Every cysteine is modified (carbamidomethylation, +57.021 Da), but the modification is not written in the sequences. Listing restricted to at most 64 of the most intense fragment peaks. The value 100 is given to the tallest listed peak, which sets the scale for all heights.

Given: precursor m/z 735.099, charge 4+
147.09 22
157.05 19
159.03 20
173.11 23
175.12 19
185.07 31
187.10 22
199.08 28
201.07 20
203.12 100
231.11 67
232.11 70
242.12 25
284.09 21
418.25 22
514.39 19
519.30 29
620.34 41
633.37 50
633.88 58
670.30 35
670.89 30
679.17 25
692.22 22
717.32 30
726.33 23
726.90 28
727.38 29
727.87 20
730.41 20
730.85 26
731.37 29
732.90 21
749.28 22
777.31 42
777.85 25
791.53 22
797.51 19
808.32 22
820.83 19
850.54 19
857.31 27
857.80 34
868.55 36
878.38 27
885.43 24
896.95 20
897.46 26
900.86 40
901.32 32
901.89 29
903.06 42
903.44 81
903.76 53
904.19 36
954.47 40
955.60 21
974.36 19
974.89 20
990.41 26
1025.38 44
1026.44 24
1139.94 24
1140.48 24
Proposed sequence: TESTLKTTQFSCTLGEKFEETTADGR, 99%
Mods: only the fixed ones
Theoretical neutral mass: 2936.3709 Da
Bonds covered: 15 of 25
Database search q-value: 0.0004
Taxon: Homo sapiens
Residues the ladder does not order: T1-E2, S3-Q9, G15-K17, A23-D24
Assigned peaks: 175.12 y1, 232.11 y2, 418.25 y4, 519.30 y5, 620.34 y6, 749.28 y7, 878.38 y8, 1025.38 y9, 670.30 y12++, 726.90 y13++, 777.31 y14++, 857.80 y15++, 900.86 y16++, 974.36 y17++, 231.11 b2, 990.41 b9, 731.37 y7-H2O, 203.12 a2, 903.06 b24+++ or y24+++, 1026.44 y9 iso1

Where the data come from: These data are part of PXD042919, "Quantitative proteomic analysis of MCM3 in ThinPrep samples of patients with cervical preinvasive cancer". Taxonomy: Homo sapiens. Sample conditions: material: cervical cytology cells (ThinPrep liquid-based sample); method: Orbitrap Fusion, DDA. The enzyme used for digestion was trypsin. Fragments were measured at unit resolution, so match them within 0.5 m/z.